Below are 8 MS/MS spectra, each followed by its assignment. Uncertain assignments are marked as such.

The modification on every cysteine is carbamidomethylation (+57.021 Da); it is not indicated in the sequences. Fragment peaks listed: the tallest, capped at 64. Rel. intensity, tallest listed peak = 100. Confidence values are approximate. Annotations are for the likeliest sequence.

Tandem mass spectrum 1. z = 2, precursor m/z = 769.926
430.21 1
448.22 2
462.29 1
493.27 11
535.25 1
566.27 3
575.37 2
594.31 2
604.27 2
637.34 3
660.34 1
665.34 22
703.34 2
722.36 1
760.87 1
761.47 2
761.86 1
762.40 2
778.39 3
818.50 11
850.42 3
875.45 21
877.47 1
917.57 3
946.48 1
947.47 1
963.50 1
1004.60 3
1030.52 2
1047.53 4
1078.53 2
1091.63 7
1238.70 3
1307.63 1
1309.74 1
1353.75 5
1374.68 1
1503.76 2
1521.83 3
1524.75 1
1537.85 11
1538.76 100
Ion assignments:
430.21 b5-H2O
448.22 b5
462.29 y3
535.25 b6
575.37 y4
604.27 b7-H2O
703.34 b8-H2O
761.47 y6
818.50 y7
917.57 y8
1004.60 y9
1091.63 y10
1238.70 y11
1309.74 y12
Peptide: ASAAFSSVGSVITK(+86.04)K
Confidence: 0.85
Alternatives: none in contention
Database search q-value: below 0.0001
Species: Mus musculus
Observed mass: 1537.837 Da
Order not fixed by the main ion series: A1-A3, S10-V11, T13-K15

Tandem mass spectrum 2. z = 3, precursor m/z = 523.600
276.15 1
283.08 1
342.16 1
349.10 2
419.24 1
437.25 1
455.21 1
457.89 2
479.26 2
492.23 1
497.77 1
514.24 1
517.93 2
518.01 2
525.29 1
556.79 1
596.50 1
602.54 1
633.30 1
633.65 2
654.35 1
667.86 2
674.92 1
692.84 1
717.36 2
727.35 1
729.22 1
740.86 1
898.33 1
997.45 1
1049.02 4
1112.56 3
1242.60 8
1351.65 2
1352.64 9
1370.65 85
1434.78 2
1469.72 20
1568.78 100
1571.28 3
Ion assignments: none
Peptide: unidentified
Observed mass: 1567.778 Da

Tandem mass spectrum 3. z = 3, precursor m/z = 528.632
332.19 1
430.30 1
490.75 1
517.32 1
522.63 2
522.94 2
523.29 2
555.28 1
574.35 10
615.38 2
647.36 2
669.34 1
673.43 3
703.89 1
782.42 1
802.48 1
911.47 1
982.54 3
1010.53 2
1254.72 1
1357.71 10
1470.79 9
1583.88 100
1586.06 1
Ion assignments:
430.30 y4
517.32 y5
522.63 precursor-H2O(3+)
574.35 y6
673.43 y7
782.42 b6
802.48 y8
911.47 b7
982.54 a8
1010.53 b8
1357.71 y12
1470.79 y13
1583.88 precursor
Peptide: LLM(+15.99)HGK(+86.04)EVGSIIGK
Confidence: 0.85
Alternatives: none in contention
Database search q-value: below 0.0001
Observed mass: 1582.874 Da
Order not fixed by the main ion series: M3-K6, I11-K14

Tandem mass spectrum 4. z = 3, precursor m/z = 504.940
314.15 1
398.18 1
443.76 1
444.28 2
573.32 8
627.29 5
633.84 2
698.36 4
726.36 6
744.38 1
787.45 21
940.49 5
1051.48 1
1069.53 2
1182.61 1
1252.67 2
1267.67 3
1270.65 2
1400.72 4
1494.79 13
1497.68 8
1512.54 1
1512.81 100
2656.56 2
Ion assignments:
314.15 b5(2+)
398.18 b3
443.76 y7(2+)
444.28 y4
573.32 y5
627.29 b5
698.36 a6
726.36 b6
787.45 y6
940.49 b7
1069.53 b8
1182.61 b9
1252.67 y10
1512.81 precursor
Peptide: IM(+15.99)HQTVK(+86.04)ELSPK
Confidence: 0.90
Alternatives: none in contention
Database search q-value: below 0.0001
Species: Mus musculus
Observed mass: 1511.798 Da
Order not fixed by the main ion series: I1-M2, Q4-T5, S10-K12

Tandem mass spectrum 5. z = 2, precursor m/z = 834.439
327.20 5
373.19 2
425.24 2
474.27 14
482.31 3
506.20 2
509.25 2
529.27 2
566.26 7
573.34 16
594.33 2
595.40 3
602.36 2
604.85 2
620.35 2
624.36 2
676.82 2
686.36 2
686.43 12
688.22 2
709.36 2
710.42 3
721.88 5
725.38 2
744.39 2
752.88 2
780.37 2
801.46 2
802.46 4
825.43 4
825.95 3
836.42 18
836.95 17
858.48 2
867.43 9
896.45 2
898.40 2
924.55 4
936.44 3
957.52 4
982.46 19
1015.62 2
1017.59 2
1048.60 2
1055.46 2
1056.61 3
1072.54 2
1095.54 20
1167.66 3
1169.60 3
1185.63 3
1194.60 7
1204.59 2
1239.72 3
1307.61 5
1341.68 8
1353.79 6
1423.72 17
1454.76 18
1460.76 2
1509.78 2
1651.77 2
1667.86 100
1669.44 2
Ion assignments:
327.20 b3
474.27 b4
566.26 y6
573.34 b5
686.43 b6
752.88 b14-NH3(2+)
801.46 b7
825.43 precursor-H2O(2+)
867.43 y8
982.46 y9
1095.54 y10
1194.60 y11
1341.68 y12
1454.76 y13
1667.86 precursor
Peptide: NVIFVIDK(+86.04)SGSMSGK
Confidence: 0.90
Alternatives: none in contention
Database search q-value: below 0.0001
Species: Mus musculus
Observed mass: 1666.863 Da
Order not fixed by the main ion series: N1-V2, K8-S9, G10-K15

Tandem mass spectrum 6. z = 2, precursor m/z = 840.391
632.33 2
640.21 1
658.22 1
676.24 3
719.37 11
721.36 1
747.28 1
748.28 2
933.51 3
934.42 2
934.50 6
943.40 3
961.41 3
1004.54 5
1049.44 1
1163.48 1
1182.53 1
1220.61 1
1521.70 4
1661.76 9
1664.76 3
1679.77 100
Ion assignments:
632.33 y5
658.22 b7-H2O
676.24 b7
719.37 y6
747.28 b8
933.51 y7
943.40 b9-H2O
961.41 b9
1004.54 y8
1220.61 y10
1521.70 y13
1679.77 precursor
Peptide: SAADDSEAK(+86.04)SNELTR
Confidence: 0.40
Alternatives: none in contention
Observed mass: 1678.767 Da

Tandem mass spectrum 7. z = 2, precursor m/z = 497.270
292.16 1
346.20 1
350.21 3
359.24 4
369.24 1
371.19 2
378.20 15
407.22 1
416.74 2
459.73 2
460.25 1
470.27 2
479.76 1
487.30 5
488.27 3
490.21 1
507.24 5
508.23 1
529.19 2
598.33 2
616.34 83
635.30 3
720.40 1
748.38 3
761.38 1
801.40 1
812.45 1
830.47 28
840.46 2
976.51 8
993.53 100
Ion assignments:
350.21 a2
359.24 y3
378.20 b2
470.27 y4-NH3
487.30 y4
488.27 precursor-H2O(2+)
490.21 b3-NH3
507.24 b3
598.33 y5-H2O
616.34 y5
635.30 b4
748.38 b5
812.45 y6-H2O
830.47 y6
993.53 precursor
Peptide: YK(+86.04)EQLAR
Confidence: 0.90
Alternatives: none in contention
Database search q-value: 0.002
Species: Mus musculus
Observed mass: 992.525 Da
Order not fixed by the main ion series: A6-R7

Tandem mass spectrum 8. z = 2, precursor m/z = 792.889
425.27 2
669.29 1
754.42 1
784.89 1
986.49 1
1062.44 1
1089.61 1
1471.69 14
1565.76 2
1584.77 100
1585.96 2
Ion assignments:
425.27 b3
986.49 b8
1471.69 y12
1584.77 precursor
Peptide: IPK(+86.04)VEMSDMSFSK
Confidence: 0.35
Alternatives: none in contention
Observed mass: 1583.763 Da

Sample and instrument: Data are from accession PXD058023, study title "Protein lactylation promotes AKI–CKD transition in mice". Source species: Mus musculus. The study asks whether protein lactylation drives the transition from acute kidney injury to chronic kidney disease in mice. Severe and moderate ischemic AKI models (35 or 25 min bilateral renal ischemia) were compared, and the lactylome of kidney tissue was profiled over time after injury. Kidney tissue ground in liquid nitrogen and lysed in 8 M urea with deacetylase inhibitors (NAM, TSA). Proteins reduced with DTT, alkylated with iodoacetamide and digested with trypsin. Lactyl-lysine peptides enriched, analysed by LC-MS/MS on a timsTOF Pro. Enzymatic digestion was performed using trypsin. MS instrument: timsTOF Pro. Where isotope peaks gave a fragment's charge, it was converted to its singly charged m/z.